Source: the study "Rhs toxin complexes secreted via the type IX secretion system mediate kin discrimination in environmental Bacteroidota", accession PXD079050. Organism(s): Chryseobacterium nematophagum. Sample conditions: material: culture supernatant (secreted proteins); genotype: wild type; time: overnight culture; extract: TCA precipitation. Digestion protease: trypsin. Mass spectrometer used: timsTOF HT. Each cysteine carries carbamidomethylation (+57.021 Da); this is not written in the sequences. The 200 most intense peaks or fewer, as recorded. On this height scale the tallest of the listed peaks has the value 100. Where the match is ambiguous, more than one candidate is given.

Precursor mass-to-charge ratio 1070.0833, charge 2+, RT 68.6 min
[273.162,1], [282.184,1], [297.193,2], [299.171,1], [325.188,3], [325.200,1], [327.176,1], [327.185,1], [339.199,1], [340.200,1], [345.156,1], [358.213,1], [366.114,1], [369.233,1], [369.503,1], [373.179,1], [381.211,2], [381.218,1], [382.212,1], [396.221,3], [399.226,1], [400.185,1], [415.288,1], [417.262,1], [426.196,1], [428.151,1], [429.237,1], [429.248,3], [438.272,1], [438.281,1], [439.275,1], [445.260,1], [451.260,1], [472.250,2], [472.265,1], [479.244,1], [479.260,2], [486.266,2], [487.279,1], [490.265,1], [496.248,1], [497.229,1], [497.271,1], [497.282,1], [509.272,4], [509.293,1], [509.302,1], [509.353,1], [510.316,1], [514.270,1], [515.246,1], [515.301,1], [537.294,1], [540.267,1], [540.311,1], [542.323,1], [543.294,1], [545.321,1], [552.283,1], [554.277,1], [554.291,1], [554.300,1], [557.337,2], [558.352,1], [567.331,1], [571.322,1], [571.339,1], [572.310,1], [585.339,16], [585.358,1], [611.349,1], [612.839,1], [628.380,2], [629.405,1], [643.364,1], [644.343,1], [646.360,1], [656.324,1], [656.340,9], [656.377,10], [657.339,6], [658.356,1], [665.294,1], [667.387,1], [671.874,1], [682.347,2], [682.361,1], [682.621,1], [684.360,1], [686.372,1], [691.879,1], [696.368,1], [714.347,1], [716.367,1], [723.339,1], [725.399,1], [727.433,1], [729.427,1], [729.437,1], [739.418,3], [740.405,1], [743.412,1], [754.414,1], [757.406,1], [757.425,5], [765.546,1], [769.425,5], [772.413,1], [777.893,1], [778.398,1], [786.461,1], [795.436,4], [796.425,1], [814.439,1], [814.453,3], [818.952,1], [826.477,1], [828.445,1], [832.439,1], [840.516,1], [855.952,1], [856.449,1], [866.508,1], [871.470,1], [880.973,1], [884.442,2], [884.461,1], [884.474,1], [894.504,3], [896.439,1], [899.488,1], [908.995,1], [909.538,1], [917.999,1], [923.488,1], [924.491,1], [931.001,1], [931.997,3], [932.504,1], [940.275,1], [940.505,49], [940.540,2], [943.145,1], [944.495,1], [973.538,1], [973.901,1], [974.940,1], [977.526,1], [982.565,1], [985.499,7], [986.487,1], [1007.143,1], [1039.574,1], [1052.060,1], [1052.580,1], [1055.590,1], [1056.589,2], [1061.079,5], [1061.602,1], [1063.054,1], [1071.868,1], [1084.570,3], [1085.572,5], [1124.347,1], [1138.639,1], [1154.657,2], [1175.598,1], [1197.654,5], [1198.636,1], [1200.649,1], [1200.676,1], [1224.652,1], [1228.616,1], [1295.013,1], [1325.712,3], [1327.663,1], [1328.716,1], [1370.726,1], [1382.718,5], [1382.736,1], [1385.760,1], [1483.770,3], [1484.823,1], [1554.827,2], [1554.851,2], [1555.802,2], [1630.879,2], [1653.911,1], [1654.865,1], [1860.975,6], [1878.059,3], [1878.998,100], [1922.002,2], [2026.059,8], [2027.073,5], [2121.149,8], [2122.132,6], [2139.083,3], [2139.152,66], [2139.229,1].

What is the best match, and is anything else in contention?
1. IFPAGVATGQLVTDIFQYAK	99%

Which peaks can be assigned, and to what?
299.17 int(GQL) | 325.19 int(PAGV) | 358.21 b3 | 381.21 y3 | 382.21 y3+i | 396.22 int(PAGVA) | 429.24 int(LVTD) | 429.25 b4 | 486.27 b5 | 497.27 int(PAGVAT) | 509.27 y4 | 552.28 int(IFQY) | 567.33 b6-H2O | 585.34 b6 | 628.38 a7 | 656.34 y5 | 656.38 b7 | 657.34 y5+i | 691.88 y12^2 | 729.43 a8 | 739.42 b8-H2O | 757.43 b8 | 769.43 y6 | 814.45 b9 | 855.95 y16^2 | 856.45 y16^2+i | 884.44 y7 | 931.00 y18-H2O^2 | 985.50 y8 | 1055.59 b11 | 1061.08 prec-H2O^2 | 1084.57 y9 | 1154.66 b12 | 1197.65 y10 | 1325.71 y11 | 1370.73 b14 | 1382.74 y12 | 1483.77 y13 | 1554.83 y14 | 1630.88 b16 | 1860.98 y18-H2O | 1879.00 y18 | 1922.00 b18 | 2026.06 y19 | 2027.07 y19+i | 2139.15 prec

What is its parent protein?
Fructose-bisphosphate aldolase (D1632_02470, A0A3M7LDN2), residues 4 to 23; it is shared, with other genes numbering 1.

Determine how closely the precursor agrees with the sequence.
m/z (calc) = 1070.0779; error = +5.1 ppm.